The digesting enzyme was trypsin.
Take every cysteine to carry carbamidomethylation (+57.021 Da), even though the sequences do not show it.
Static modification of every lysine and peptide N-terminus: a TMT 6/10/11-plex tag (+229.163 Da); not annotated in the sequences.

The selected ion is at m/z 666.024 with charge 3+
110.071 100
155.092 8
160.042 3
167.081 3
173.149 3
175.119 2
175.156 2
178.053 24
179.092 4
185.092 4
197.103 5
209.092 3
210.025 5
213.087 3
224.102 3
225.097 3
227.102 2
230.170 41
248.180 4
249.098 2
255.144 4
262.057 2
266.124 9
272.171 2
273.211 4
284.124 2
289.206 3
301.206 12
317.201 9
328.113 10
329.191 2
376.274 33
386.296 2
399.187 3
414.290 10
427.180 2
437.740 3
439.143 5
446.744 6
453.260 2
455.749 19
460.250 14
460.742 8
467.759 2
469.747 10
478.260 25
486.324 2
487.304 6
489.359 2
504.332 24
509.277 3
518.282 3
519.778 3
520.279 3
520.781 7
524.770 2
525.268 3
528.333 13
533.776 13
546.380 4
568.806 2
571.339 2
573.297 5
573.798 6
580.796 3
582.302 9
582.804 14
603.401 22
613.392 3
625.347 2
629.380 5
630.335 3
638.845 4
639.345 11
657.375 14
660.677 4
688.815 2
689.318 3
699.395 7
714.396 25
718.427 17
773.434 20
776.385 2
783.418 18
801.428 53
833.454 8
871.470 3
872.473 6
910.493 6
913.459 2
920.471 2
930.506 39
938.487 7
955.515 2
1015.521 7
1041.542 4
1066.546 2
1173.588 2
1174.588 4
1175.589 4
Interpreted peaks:
imm H: 110.071
internal PD-CO: 185.092
internal SH-CO: 197.103
internal PD: 213.087
internal SH: 225.097
tag ion: 230.170
internal HQ: 266.124
a1: 273.211
b1: 301.206
internal PDD: 328.113
y1: 376.274
a2: 386.296
b2: 414.290
internal PDDV: 427.180
b7-H2O 2+: 460.742
b7 2+: 469.747
y2-H2O: 486.324
y2-NH3: 487.304
y2: 504.332
y7-H2O 2+: 520.781
b8-H2O 2+: 524.770
b8-NH3 2+: 525.268
b3: 528.333
b8 2+: 533.776
b9-H2O 2+: 573.297
b9-H2O 2+ 13C: 573.798
b9 2+: 582.302
y3: 603.401
a4: 629.380
b4: 657.375
b11-NH3 2+: 688.815
b11-NH3 2+ 13C: 689.318
b5: 714.396
y4: 718.427
a6: 773.434
b6-H2O: 783.418
b6: 801.428
y5: 833.454
a7: 910.493
b7-H2O: 920.471
y6: 930.506
b7: 938.487
y7-NH3: 1041.542
b8: 1066.546
Shortlist: {"ALNEGSHQPDDVQK": "99%"}
PTMs: only the fixed ones; Molecular formula: C79[13C]8H140N22[15N]2O29; Calculated monoisotopic mass: 1995.0427 Da; Matched intensity: 68%; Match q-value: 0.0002; Measured neutral mass: 1995.050 Da; Stretches of unproven order: none